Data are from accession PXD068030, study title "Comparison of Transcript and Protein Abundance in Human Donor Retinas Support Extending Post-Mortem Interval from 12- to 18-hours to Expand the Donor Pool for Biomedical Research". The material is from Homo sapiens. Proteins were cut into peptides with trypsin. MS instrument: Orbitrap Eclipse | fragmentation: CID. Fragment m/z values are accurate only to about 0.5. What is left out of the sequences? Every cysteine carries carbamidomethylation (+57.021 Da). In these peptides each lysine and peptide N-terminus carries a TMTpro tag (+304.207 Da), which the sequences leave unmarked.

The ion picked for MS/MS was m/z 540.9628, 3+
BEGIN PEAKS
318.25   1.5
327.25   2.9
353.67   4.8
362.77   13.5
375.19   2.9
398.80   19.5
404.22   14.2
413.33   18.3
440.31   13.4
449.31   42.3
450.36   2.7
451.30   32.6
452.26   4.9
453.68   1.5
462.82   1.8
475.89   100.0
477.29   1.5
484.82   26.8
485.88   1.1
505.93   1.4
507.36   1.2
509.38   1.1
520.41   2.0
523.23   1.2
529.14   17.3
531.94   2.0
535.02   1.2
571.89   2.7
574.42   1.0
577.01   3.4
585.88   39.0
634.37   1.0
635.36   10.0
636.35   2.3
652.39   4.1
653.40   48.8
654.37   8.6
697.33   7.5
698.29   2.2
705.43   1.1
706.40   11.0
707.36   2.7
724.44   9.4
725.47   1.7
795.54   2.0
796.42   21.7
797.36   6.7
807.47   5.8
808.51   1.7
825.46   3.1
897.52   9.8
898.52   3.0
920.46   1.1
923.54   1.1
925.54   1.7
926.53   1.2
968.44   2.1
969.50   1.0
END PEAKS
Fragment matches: y1 +K 451.30, y3 +N(deam)S 653.40, y3++ 327.25, y4 +A 724.44, y4++ 362.77, y5 +T 825.46, y5++ 413.33, b3 +DYN 697.33, b4 +V 796.42, b4++ 398.80, b5 +T 897.52, b5++ 449.31, b6 +A 968.44, b6++ 484.82, b8++ +N(deam)S 585.88, y3-H2O 635.36, y4-H2O 706.40, y4-H2O++ 353.67, y5-H2O 807.47, y5-H2O++ 404.22, b5-H2O++ 440.31, b6-H2O++ 475.89, y1 isotope 452.26, y3 isotope 654.37, b3 isotope 698.29, y4 isotope 725.47, b4 isotope 797.36, y5-H2O isotope 808.51, b5 isotope 898.52, b6 isotope 969.50
ID: DYNVTAN(deam)SK
Conf.: 0.98
Formula: C58[13C]14H115N13[15N]4O24 | Monoisotopic mass: 1619.8652 Da | Explained intensity: 88% | Protein's organism: Homo sapiens | Observed mass: 1619.867 Da